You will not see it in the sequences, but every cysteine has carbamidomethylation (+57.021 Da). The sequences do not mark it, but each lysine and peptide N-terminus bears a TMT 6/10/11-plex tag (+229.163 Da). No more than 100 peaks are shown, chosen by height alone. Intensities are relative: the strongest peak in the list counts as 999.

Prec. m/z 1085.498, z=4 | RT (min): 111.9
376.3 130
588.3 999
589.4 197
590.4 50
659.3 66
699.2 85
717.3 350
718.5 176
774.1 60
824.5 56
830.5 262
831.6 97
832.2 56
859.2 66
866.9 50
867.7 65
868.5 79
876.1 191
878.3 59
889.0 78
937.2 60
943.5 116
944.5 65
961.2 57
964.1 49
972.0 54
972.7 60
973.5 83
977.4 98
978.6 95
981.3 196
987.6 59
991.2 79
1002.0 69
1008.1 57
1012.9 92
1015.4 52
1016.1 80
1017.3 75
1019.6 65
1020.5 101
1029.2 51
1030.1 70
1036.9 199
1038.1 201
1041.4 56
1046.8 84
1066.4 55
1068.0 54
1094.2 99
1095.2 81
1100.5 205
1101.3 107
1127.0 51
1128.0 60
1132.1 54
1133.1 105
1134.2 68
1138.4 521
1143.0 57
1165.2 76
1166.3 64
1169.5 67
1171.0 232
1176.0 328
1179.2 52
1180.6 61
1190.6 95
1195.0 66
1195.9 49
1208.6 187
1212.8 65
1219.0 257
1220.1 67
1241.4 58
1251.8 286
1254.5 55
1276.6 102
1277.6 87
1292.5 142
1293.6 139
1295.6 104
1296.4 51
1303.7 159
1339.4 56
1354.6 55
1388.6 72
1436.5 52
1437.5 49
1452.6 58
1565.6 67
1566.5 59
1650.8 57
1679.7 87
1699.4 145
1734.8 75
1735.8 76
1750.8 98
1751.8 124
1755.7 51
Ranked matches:
1) M[+15.9949]DTGVEVSDIGS[+79.9663]QDAPIILSDS[+79.9663]EEEEMIILEPDK [0.40]
2) M[+15.9949]DTGVEVSDIGSQDAPIILS[+79.9663]DS[+79.9663]EEEEMIILEPDK [0.25]
3) M[+15.9949]DTGVEVSDIGS[+79.9663]QDAPIILS[+79.9663]DSEEEEMIILEPDK [0.15]
4) other [0.20]
The peaks do not settle the modification site.
Taxon: Homo sapiens
Matched peaks (best match):
376.3,y1
588.3,y3
589.4,y3 iso1
699.2,y4-H2O
717.3,y4
830.5,y5
831.6,y5 iso1
878.3,b6
943.5,y6
972.0,b17-H3PO4++
977.4,b7
1036.9,y15++
1292.5,b10
1293.6,b10 iso1

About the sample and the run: Material from Homo sapiens was analysed. Experimental condition: strain: HEK293T; material: cells; extract: phosphopeptide enrichment (Fe-NTA); fraction: 4. Protein digestion was performed with trypsin. These are CID spectra acquired on Orbitrap Fusion Lumos. Fragment masses are of low resolution, good to about 0.5 m/z.